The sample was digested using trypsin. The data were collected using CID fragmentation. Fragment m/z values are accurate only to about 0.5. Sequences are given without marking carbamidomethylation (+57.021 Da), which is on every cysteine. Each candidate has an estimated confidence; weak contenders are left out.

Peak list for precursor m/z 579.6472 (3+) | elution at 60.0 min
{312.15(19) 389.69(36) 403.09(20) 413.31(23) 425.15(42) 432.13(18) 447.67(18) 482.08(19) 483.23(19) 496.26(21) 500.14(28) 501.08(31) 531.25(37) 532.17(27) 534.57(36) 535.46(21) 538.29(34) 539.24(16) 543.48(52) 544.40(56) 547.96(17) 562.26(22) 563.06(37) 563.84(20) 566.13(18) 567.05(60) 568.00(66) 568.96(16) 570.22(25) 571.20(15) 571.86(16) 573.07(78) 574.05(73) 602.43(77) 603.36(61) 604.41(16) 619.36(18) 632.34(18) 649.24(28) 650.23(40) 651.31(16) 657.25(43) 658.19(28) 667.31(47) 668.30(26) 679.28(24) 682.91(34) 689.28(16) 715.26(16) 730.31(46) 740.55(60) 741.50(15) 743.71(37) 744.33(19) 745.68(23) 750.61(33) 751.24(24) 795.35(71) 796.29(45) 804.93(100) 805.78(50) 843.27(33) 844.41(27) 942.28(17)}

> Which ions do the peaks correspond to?
312.15: y(2)+ +HR, 425.15: y(3)+ +L, 538.29: y(4)+ +L, 667.31: y(5)+ +E, 795.35: y(6)+ +Q, 447.67: y(7)++ +V, 562.26: y(10)++ +ASA, 682.91: y(12)++ +QL, 740.55: y(13)++ +D, 804.93: y(14)++ +E, 501.08: b(4)+, 843.27: b(8)+, 942.28: b(9)+ +V, 649.24: y(5)-H2O+, 668.30: y(5)+ isotope, 796.29: y(6)+ isotope

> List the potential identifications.
KEDQLASAVQELLHR 99%

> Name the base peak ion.
Assignment for m/z 804.93: y(14)++, i.e. the last 14 residues (EDQLASAVQELLHR), charge 2+.

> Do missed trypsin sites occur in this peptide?
Number missed: 1, directly after K1.